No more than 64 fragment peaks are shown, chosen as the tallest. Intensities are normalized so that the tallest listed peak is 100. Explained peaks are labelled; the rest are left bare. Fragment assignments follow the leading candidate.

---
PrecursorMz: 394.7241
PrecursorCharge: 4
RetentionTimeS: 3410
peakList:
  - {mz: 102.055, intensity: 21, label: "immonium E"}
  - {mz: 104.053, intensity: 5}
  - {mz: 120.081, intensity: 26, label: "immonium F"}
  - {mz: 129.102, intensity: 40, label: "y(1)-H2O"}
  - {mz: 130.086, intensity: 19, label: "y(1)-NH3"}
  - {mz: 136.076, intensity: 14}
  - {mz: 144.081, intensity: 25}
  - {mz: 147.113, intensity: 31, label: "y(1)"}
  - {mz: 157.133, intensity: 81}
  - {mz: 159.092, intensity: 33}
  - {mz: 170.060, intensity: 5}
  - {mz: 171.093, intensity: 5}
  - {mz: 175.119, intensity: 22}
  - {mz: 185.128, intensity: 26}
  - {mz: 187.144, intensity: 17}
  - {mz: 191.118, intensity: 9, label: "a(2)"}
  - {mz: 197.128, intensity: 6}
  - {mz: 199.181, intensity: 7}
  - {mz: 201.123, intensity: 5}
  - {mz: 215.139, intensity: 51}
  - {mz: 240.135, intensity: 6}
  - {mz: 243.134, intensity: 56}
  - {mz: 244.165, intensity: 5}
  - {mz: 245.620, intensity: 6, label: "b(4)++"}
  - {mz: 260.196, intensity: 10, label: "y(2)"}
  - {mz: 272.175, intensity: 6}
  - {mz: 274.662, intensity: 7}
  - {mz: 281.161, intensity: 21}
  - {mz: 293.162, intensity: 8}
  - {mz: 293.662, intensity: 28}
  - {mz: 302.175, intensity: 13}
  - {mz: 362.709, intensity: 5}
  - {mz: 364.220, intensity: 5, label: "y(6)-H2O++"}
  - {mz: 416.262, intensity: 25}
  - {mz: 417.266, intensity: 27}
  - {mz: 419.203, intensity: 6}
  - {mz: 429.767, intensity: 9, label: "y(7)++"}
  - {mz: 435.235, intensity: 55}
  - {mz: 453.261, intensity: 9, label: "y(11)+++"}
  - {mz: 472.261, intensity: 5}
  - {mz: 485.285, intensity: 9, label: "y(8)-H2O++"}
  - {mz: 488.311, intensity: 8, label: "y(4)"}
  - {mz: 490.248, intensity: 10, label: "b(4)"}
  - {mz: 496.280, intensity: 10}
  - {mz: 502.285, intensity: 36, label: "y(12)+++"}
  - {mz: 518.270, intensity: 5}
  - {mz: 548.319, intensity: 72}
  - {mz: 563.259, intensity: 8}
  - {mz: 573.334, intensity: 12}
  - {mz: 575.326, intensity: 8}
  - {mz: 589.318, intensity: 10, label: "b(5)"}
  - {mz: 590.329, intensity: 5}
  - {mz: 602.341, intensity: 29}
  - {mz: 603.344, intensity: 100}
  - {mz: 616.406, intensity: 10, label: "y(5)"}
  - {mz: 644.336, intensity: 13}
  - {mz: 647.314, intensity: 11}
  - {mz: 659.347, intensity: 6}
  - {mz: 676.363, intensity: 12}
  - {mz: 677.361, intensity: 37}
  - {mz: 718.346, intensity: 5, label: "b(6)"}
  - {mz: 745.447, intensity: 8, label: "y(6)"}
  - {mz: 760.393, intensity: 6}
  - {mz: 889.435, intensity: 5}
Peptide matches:
  AFRDVELEKEVLK: 99%
Modifications: none | Theoretical neutral mass: 1574.8668 Da | Precursor mass error: +0.3 ppm | Intensity explained: 23% | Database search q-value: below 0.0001 | Observed mass: 1574.867 Da

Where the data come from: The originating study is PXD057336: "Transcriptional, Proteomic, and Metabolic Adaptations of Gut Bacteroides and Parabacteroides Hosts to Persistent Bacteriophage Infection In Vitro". The digesting enzyme was trypsin. Instrument: Orbitrap Exploris 480, HCD.